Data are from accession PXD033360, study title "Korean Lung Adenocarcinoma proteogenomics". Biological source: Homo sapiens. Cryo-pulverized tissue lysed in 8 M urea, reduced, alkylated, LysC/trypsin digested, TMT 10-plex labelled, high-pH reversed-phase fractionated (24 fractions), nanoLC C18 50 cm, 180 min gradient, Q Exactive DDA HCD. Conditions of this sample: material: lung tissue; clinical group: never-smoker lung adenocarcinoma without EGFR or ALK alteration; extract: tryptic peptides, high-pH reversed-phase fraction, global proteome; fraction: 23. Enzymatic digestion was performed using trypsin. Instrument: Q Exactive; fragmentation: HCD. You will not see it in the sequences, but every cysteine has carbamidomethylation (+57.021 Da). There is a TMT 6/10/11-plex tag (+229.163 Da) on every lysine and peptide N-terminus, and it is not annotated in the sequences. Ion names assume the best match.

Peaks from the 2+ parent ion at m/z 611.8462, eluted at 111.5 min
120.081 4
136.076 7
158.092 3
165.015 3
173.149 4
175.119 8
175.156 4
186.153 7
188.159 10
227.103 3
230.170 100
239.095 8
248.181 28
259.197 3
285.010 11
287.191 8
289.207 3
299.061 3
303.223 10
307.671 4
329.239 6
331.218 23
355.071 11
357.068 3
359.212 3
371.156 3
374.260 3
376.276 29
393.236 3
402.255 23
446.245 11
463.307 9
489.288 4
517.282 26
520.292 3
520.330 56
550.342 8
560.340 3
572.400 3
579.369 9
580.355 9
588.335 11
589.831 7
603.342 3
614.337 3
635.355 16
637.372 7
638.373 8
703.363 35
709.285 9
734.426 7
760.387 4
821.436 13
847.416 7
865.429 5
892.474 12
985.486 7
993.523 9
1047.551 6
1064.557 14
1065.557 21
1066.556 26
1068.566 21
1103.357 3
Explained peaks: 376.28: y(1) +K; 463.31: y(2) +S; 520.33: y(3) +G; 635.36: y(4) +D; 821.44: y(5) +W; 892.47: y(6) +A; 331.22: b(1) +T; 402.26: b(2) +A; 588.34: b(3) +W; 703.36: b(4) +D; 760.39: b(5) +G; 847.42: b(6) +S; 303.22: a(1); 374.26: a(2); 560.34: a(3); 230.17: tag ion
Best match: TAWDGSK
Certainty: 99%
Modified residues: only the fixed ones; Elemental formula: C49[13C]8H89N11[15N]2O16; Intensity explained: 48%; Bond coverage: 6 of 6; Species: Homo sapiens; Observed mass: 1221.678 Da; Residues the ladder does not order: none